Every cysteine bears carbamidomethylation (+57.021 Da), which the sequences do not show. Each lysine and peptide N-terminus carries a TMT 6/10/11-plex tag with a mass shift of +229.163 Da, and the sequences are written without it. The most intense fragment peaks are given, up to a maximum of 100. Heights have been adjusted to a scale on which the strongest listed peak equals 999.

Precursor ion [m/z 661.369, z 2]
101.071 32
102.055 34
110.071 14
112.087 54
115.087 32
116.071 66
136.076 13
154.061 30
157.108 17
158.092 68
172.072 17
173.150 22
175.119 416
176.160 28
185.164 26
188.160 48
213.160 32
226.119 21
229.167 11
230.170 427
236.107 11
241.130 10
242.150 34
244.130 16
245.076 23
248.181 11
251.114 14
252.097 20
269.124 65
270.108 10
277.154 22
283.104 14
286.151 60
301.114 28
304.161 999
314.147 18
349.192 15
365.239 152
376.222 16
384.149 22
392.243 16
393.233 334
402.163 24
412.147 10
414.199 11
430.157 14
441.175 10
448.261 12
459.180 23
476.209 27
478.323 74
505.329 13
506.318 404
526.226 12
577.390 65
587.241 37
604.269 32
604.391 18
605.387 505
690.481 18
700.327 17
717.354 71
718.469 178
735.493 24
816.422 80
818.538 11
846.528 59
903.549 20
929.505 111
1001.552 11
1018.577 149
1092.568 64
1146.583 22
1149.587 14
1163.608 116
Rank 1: YLVIQGDER
Estimated confidence: 99%
Other candidates: -
Mods: only the fixed ones; Calculated monoisotopic mass: 1320.7241 Da; Explained intensity: 84%; Cleavages seen: 8 of 8; Species: Homo sapiens; Order not fixed by the main ion series: none
Explained peaks:
mz,ion
101.071,imm Q
102.055,imm E
112.087,imm R-NH3
136.076,imm Y
157.108,y1-H2O
158.092,y1-NH3
175.119,y1
185.164,int(LV-CO)
213.160,int(LV)
230.170,intact tag
242.150,int(IQ)
245.076,int(DE)
286.151,y2-H2O
301.114,int(QGD)
304.161,y2
365.239,a1
393.233,b1
402.163,y3-NH3
414.199,int(IQGD)
430.157,int(QGDE)
459.180,y4-NH3
476.209,y4
478.323,a2
506.318,b2
577.390,a3
587.241,y5-NH3
604.269,y5
605.387,b3
700.327,y6-NH3
717.354,y6
718.469,b4
816.422,y7
818.538,a5
846.528,b5
903.549,b6
929.505,y8
1001.552,b7-NH3
1018.577,b7

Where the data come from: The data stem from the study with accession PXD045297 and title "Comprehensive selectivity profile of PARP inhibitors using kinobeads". Sample: Homo sapiens. The proteins underwent trypsin digestion.